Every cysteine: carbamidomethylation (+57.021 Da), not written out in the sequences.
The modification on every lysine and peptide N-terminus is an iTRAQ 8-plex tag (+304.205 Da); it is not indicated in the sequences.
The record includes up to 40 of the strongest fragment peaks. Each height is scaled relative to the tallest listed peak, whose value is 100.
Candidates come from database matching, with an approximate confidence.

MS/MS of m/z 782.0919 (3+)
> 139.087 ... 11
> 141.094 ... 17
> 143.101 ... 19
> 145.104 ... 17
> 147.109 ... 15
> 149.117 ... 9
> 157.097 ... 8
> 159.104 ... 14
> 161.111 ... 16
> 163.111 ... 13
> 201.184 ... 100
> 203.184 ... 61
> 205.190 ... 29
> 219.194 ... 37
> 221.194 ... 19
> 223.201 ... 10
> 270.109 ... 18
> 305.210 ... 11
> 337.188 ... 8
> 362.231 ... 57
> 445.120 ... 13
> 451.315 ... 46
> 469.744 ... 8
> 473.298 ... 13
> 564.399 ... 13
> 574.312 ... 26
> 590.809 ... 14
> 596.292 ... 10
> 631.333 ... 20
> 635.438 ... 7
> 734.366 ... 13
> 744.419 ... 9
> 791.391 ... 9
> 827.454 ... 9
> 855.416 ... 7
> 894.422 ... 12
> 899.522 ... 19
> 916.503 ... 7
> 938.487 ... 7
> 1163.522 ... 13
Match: unassigned

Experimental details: Sampled organism(s): Rattus rattus. Peptides were produced with trypsin as the protease. Fragment spectra were generated by HCD and measured on LTQ Orbitrap Velos.